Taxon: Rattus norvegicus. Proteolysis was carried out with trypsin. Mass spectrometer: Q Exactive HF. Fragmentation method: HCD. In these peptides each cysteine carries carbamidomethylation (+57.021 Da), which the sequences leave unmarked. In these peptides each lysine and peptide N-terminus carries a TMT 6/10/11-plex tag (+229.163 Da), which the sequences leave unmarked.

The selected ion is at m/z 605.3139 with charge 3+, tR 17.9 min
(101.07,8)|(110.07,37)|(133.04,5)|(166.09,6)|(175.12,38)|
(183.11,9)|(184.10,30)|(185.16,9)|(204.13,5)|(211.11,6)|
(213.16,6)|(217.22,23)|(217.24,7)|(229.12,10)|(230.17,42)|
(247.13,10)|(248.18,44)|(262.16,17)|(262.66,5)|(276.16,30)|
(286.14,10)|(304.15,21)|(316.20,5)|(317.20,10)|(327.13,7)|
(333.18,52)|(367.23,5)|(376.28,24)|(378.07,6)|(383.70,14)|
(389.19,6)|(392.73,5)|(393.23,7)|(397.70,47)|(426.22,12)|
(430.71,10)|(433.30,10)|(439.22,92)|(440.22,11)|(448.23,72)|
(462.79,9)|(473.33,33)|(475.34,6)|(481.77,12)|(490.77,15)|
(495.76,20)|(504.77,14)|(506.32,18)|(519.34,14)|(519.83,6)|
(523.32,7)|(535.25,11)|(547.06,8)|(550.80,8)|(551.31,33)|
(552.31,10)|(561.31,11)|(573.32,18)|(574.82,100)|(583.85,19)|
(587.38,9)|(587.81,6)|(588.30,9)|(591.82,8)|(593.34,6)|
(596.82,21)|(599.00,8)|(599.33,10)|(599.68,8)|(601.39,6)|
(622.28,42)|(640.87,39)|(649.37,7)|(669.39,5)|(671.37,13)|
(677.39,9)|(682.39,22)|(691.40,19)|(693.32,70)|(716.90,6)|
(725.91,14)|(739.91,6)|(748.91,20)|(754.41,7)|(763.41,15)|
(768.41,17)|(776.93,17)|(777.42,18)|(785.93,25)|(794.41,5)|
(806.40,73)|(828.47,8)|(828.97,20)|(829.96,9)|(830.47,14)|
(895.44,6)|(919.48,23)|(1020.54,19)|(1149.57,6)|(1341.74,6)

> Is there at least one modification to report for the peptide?
Modifications to report: none.

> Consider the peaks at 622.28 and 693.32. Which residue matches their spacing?
The distance between the peaks is 71.04, which fits the residue mass of alanine (A), 71.04.

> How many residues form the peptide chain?
The peptide is 15 residues long.

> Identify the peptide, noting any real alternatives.
  SPHNETILASSGTDR (near certain)

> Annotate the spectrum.
b6-H2O++ at 439.22, y8+ at 806.40, b6++ at 448.23, y7+ at 693.32, b4++ at 333.18, b5++ at 397.70, y6+ at 622.28, whole tag at 230.17, y1+ at 175.12, H immonium at 110.07, b3+ at 551.31, b3++ at 276.16, y9+ at 919.48, b7-H2O++ at 495.76, y10+ at 1020.54, b7++ at 504.77, b8++ at 561.31, y5+ at 535.25, b8-H2O++ at 552.31, b1+ at 317.20, a3+ at 523.32, y11+ at 1149.57, b6+ at 895.44, b5-NH3++ at 389.19

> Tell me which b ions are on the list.
b1, b3, b4, b5, b6, b7 and b8.